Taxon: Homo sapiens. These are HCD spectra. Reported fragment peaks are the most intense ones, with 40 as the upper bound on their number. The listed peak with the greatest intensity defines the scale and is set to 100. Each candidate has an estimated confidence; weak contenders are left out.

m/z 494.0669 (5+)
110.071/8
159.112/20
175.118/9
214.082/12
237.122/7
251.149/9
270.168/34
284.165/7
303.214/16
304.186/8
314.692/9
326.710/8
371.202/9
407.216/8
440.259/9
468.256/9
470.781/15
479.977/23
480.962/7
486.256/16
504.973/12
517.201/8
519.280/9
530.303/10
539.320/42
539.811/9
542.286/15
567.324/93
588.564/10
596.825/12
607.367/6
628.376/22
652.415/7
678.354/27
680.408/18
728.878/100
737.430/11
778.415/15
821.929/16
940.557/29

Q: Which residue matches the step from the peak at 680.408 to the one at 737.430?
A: A residue mass of 57.021, that of glycine (G), matches the observed gap of 57.022.

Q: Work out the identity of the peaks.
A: [(728.878, "y12^2"), (567.324, "b5"), (940.557, "y8"), (678.354, "y11^2"), (628.376, "y5"), (680.408, "b6"), (821.929, "y14^2"), (486.256, "y12^3"), (303.214, "y2"), (778.415, "y13^2"), (470.781, "y8^2"), (596.825, "y10^2"), (737.430, "b7"), (530.303, "y9-18^2"), (468.256, "b4"), (314.692, "y5^2"), (371.202, "b3"), (440.259, "a4"), (519.280, "y13^3"), (175.118, "y1"), (110.071, "Imm-H"), (517.201, "internal-TYDH"), (652.415, "a6"), (284.165, "b5^2")]

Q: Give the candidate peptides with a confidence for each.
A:
  VDRPVIGSSVTYDHPSKPVEKR | 99%

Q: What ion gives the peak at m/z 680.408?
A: What appears at m/z 680.408 is b6, namely the first 6 residues (VDRPVI), charge 1+.

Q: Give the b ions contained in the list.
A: b3, b4, b5, b6 and b7.